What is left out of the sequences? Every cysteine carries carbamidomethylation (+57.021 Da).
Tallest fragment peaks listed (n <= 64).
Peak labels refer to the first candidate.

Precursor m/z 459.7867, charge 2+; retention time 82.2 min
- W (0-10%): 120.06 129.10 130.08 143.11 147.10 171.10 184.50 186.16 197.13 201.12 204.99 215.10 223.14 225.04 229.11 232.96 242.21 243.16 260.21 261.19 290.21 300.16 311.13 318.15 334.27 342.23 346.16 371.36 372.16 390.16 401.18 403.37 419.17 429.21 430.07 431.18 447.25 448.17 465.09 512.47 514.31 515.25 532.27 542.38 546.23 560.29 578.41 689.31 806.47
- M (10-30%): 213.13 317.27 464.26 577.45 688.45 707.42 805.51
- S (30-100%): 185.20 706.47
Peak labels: {"y1 +K": 147.10, "y2 +I": 260.21, "y3 +G": 317.27, "y4 +F": 464.26, "y5 +L": 577.45, "y6 +E": 706.47, "y7 +V": 805.51, "y7 2+": 403.37, "b2 +LV": 213.13, "b3 +E": 342.23, "y1-H2O": 129.10, "y2-NH3": 243.16, "y4-NH3": 447.25, "y5-NH3": 560.29, "y6-H2O": 688.45, "a2": 185.20, "immonium F": 120.06, "y4-NH3 isotope": 448.17, "y4 isotope": 465.09, "y5 isotope": 578.41, "y6 isotope": 707.42, "y7 isotope": 806.47}
What it could be:
- LVELFGIK | almost certain
Modifications: none
Error: +0.3 ppm
Bond coverage: 7 of 7
Neutral mass: 917.559 Da

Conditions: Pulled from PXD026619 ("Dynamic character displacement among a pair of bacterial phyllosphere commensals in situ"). The study's record names Rhizobium sp. Leaf68 and Sphingomonas sp. Leaf257. Cleaved with trypsin. Instrument used: Orbitrap Fusion. Fragmentation used: HCD. Fragments were measured at unit resolution, so match them within 0.5 m/z.